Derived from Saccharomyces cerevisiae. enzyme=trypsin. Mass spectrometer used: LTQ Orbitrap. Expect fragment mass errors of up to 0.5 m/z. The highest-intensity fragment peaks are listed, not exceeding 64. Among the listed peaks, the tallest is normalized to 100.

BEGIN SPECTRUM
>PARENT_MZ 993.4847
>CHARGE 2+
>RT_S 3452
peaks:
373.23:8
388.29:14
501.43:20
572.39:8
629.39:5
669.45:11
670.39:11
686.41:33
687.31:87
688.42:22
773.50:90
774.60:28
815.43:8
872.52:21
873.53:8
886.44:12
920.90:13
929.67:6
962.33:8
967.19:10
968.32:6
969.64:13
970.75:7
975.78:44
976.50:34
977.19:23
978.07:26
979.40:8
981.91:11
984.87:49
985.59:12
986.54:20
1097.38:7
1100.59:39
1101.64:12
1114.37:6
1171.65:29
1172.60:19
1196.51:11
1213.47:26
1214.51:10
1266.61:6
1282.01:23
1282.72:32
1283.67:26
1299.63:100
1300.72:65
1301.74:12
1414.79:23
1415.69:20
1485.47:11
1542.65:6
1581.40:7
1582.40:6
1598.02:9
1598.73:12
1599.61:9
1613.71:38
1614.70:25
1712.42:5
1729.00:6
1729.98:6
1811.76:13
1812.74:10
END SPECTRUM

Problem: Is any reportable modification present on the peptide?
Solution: None.

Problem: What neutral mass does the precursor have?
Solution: The neutral mass is 1984.955 Da, from (m/z − 1.00728) × 2.

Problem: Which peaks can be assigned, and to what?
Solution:
mz,ion
388.29,y3
501.43,y4
629.39,y5
686.41,y6
773.50,y7
872.52,y8
986.54,y9
1100.59,y10
1171.65,y11
1299.63,y12
1414.79,y13
1542.65,y14
1613.71,y15
1729.00,y16
929.67,y17(2+)
373.23,b3
572.39,b5
687.31,b6
815.43,b7
886.44,b8
1114.37,b10
1213.47,b11
1485.47,b14
1598.73,b15
1811.76,b17
670.39,b6-NH3
1097.38,b10-NH3
1196.51,b11-NH3
669.45,b6-H2O or y6-NH3
1282.72,b12-H2O or y12-NH3
984.87,parent-H2O(2+)
688.42,b6 isotope
774.60,y7 isotope
873.53,y8 isotope
1101.64,y10 isotope
1172.60,y11 isotope
1214.51,b11 isotope
1300.72,y12 isotope
1415.69,y13 isotope
1599.61,b15 isotope
1614.70,y15 isotope
1729.98,y16 isotope
1812.74,b17 isotope

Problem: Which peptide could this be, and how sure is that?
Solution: KEDAQDQANNVSGQINVR (very high)

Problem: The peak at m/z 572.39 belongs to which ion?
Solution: m/z 572.39 is assigned as b5, that is, the first 5 residues (KEDAQ), charge 1+.

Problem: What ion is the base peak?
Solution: m/z 1299.63: y12, the last 12 residues (QANNVSGQINVR), charge 1+.